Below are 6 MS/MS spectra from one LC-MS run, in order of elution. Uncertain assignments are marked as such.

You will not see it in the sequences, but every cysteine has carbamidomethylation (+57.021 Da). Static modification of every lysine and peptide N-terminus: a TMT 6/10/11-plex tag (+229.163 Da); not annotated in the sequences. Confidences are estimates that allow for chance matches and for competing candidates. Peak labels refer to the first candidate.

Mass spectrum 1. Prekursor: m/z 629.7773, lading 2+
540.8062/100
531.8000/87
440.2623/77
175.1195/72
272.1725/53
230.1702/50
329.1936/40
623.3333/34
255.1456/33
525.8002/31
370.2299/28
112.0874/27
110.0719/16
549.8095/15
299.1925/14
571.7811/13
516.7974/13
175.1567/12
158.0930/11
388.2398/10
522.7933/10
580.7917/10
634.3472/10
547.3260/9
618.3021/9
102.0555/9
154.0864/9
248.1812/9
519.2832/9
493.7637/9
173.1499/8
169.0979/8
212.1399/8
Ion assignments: 112.09: Imm-R-17, 158.09: y1-17, 175.12: y1, 230.17: cleaved tag, 255.15: y2-17, 272.17: y2, 370.23: b2-98, 440.26: y4, 580.79: precursor-98^2
Best match: S[Phospho]APS[Phospho]SPAPR
Probability: 60%
Lower-ranked matches: S[Phospho]APSS[Phospho]PAPR (confidence 20%); SAPS[Phospho]S[Phospho]PAPR (confidence 20%)
The site of the modification is ambiguous.
Protein: DENN domain-containing protein 4B (Dennd4b, Q3U1Y4) | Protein positions: 732-740

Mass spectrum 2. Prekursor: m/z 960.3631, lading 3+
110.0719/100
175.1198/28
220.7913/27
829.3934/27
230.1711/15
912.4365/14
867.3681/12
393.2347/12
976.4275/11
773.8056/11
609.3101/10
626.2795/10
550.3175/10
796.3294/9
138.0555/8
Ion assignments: 110.07: Imm-H, 175.12: y1, 230.17: cleaved tag, 393.23: b1, 609.31: b3, 796.33: y7, 829.39: b5, 867.37: y8, 912.44: b6-64, 976.43: b6
Best match: YESYGM[Oxidation]HS[Phospho]DDDANSDASSACSER
Probability: 50%
Lower-ranked matches: YESYGM[Oxidation]HSDDDANS[Phospho]DASSACSER (confidence 40%)
The site of the modification is ambiguous.
Protein: CLIP-associating protein 2 (Clasp2, Q8BRT1) | Protein positions: 607-629

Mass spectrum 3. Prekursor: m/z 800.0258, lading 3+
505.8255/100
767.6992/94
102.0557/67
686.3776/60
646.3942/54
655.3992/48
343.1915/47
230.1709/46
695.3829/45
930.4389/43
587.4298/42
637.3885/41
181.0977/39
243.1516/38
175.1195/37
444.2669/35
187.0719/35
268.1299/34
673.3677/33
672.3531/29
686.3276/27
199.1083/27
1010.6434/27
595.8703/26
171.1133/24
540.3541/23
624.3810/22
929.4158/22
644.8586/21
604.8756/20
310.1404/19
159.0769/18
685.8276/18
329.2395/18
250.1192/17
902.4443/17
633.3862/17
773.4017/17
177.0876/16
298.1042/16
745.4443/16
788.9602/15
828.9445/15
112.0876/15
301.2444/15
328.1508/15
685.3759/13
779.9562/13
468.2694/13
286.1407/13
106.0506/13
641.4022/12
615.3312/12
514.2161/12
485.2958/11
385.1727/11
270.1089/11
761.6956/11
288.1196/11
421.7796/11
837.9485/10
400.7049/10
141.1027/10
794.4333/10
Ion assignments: 102.06: Imm-E, 112.09: Imm-R-17, 175.12: y1, 230.17: cleaved tag, 243.15: y4^2, 301.24: a1, 329.24: b1, 343.19: y6^2, 400.70: y7^2, 444.27: b2, 468.27: y4-17, 485.30: y4, 615.33: b5, 672.35: b6, 685.38: y6, 685.83: y13-98^2, 686.33: y13-98^2 iso1, 902.44: a8, 930.44: b8
Best match: VDGGGGEEPAGS[Phospho]FEDAEGPRR
Probability: 90%
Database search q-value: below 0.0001 | Protein: Potassium/sodium hyperpolarization-activated cyclic nucleotide-gated channel 1 (Hcn1, O88704) | Protein positions: 58-78

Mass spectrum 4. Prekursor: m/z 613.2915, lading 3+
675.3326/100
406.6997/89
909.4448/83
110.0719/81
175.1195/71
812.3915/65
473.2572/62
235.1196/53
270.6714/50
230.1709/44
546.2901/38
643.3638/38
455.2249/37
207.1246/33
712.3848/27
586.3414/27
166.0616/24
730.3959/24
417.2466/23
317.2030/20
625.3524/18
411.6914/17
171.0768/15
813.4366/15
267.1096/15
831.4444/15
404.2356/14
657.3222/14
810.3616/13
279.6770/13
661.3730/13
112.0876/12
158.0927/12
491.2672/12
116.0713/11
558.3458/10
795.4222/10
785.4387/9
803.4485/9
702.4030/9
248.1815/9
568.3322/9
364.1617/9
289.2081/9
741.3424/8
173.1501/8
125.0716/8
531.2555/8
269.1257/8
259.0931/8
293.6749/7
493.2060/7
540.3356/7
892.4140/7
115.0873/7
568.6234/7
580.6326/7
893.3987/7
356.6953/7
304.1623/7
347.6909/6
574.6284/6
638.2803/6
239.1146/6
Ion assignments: 110.07: Imm-H, 112.09: Imm-R-17, 158.09: y1-17, 175.12: y1, 207.12: internal PH-28, 230.17: cleaved tag, 235.12: internal PH, 239.11: internal HE-28, 259.09: internal EE, 267.11: internal HE, 289.21: a1, 304.16: y2, 317.20: b1, 364.16: internal PHE, 404.24: b2, 406.70: y6^2, 417.25: y3, 455.22: y7^2, 473.26: b3-98, 493.21: internal PHEE, 546.29: y4, 580.63: precursor-98^3, 586.34: b4-98, 643.36: b5-98, 657.32: y5-18, 675.33: y5, 730.40: b6-98, 741.34: b5, 810.36: b6-18, 812.39: y6, 831.44: b7-98, 892.41: y7-17, 909.44: y7
Best match: SSS[Phospho]LGSTPHEELER
Probability: 90%
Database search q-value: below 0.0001 | Protein: Eukaryotic translation initiation factor 4E transporter (Eif4enif1, Q9EST3) | Protein positions: 350-363

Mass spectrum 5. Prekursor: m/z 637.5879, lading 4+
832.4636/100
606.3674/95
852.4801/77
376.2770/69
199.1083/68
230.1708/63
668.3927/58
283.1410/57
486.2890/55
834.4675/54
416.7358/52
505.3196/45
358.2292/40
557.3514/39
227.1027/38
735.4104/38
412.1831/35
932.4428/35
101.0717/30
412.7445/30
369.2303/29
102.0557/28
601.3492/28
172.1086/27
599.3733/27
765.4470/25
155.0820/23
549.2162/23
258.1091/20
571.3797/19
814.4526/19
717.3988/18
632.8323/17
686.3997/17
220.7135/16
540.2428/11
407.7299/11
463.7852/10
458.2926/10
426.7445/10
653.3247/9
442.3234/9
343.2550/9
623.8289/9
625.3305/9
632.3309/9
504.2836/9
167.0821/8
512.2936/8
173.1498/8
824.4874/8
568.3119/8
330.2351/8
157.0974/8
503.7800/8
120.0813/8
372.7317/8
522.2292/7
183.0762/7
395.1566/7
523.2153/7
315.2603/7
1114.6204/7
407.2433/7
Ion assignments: 101.07: Imm-Q, 102.06: Imm-E, 155.08: internal PG, 199.11: internal PE-28, 227.10: internal PE, 230.17: cleaved tag, 258.11: internal QE, 283.14: internal PGQ, 330.24: a1, 358.23: b1, 376.28: y1, 407.73: y5-18^2, 412.18: internal PGQE, 416.74: y5^2, 458.29: a2, 486.29: b2, 505.32: y2, 540.24: internal PGQEAG, 571.38: a3, 599.37: b3, 606.37: y3, 668.39: b4-98, 717.40: y4-18, 735.41: y4, 765.45: b5-98, 814.45: y5-18, 832.46: y5, 852.48: b6-98, 932.44: b6-18
Best match: QQLS[Phospho]PSPGQEAGILPETEK
Probability: 60%
Lower-ranked matches: QQLSPS[Phospho]PGQEAGILPETEK (confidence 40%)
The site of the modification is ambiguous.
Protein: Cytoplasmic polyadenylation element-binding protein 4 (Cpeb4, Q7TN98) | Protein positions: 94-112

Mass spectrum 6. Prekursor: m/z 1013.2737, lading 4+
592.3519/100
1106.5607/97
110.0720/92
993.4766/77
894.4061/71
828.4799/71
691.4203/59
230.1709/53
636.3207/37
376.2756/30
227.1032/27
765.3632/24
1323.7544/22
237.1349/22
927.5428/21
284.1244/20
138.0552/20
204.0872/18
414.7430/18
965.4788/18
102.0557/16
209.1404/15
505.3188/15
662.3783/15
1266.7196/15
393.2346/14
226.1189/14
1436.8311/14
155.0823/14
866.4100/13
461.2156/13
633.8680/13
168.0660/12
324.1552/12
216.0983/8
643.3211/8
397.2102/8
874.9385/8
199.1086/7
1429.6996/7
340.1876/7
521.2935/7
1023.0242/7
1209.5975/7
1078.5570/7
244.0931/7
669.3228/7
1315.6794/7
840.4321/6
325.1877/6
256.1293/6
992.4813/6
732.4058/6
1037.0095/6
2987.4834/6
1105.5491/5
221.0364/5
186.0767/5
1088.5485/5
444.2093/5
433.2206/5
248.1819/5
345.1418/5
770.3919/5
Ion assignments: 102.06: Imm-E, 110.07: Imm-H, 155.08: internal GP, 199.11: internal PE-28, 209.14: internal VH-28, 216.10: internal TN, 226.12: internal PQ, 227.10: internal PE, 230.17: cleaved tag, 237.13: internal VH, 244.09: internal QD, 284.12: internal GPE, 324.16: internal PPE, 325.19: internal PQV, 340.19: internal PEL, 345.14: internal TNE, 376.28: y1, 393.23: b1, 397.21: internal LGPE, 414.74: y5^2, 444.21: internal VTNE, 461.22: internal PPEH, 505.32: y2, 521.29: b2, 592.35: y3, 633.87: y9^2, 636.32: b3, 662.38: y10^2, 669.32: internal PQVTNE, 691.42: y4, 765.36: b4, 828.48: y5, 840.43: b12^2, 866.41: a5, 874.94: b13-98^2, 894.41: b5, 927.54: y6, 965.48: a6, 993.48: b6, 1078.56: a7, 1088.55: b7-18, 1106.56: b7, 1266.72: y9, 1323.75: y10, 1429.70: b10, 1436.83: y11
Best match: YQDEEVLPPEHIS[Phospho]PQVTNEVLGPELVHVSEK
Probability: 95%
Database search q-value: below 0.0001 | Protein: Disks large homolog 1 (Dlg1, Q811D0) | Protein positions: 110-140

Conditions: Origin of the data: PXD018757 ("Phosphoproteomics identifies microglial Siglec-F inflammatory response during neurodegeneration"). The sample comes from Mus musculus. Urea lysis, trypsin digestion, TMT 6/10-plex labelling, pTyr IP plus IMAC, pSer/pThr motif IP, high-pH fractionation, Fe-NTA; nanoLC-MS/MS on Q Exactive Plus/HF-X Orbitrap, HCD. Recorded for this sample: method: TMT labelled, phosphopeptide enrichment, LC-MS/MS. Proteolytic enzyme: trypsin. Tandem mass spectra were obtained by HCD.